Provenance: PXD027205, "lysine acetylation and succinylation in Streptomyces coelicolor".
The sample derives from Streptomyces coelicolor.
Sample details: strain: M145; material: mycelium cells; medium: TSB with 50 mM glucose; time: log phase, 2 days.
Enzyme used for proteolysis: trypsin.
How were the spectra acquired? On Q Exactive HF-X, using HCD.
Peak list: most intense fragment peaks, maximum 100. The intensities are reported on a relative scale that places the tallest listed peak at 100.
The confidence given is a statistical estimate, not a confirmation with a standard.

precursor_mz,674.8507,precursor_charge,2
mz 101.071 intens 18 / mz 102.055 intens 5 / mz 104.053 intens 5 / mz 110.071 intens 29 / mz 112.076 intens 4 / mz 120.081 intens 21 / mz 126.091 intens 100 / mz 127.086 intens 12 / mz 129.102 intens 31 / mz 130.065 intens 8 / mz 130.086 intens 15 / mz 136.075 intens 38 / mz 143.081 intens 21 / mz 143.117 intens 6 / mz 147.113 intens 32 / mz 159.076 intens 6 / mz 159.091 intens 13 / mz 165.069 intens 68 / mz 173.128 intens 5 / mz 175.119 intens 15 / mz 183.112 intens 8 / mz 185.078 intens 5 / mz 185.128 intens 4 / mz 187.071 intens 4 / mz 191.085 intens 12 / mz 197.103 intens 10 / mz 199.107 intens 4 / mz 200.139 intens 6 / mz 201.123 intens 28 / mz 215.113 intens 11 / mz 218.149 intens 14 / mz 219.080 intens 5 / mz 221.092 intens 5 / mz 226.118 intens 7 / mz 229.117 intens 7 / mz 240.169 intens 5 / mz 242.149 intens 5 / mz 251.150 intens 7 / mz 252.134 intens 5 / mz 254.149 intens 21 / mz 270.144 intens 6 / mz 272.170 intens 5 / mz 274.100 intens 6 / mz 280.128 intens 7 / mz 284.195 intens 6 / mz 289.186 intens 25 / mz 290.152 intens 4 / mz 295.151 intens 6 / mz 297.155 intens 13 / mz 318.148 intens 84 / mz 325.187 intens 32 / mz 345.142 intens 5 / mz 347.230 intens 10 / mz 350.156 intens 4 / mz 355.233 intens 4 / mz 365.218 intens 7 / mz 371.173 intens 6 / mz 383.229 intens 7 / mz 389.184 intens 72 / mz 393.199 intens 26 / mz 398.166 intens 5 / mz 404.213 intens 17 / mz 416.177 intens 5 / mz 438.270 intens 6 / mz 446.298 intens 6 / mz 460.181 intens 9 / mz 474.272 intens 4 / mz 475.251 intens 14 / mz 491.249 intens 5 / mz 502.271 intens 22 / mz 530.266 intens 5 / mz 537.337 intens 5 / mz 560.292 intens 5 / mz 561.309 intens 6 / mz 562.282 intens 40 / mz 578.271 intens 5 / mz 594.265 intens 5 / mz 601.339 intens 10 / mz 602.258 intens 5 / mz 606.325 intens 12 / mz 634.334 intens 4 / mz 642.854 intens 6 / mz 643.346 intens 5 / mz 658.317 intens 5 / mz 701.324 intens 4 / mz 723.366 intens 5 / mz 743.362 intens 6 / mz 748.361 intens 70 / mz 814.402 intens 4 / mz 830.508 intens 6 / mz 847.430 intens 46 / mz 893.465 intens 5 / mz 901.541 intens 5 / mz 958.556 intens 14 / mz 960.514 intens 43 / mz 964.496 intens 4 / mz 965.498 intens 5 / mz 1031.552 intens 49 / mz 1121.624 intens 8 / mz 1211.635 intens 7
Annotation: y1 (147.113), y2 (218.149), y3 (289.186), y4 (404.213), y5 (475.251), y6 (562.282), y7 (748.361), y8 (847.430), y9 (960.514), y10 (1031.552), b2 (318.148), b3 (389.184), b4 (502.271), b5 (601.339), y1-18 (129.102), y1-17 (130.086), y2-18 (200.139), y2-17 (201.123), b2-64 (254.149), b3-64 (325.187), b3-18 (371.173), b4-64 (438.270), b5-64 (537.337), a2 (290.152), a4 (474.272), p-64^2+ (642.854), int AA (143.081), int SA (159.076), int AL (185.128), int AD (187.071), int K[+42.0106]A (242.149), int ALV (284.195), int SADA (345.142), int K[+42.0106]AL (355.233), int WSAD (460.181), imm M (104.053), imm K(ac)-17 (126.091), imm K(ac) (143.117), imm W (159.091)
Interpretation: M[+15.9949]K[+42.0106]ALVWSADAAK
Match probability: 0.99
Not ruled out: n/a
Chemical formula: C60H97N15O18S | Mass error: +0.9 ppm | Measured neutral mass: 1347.687 Da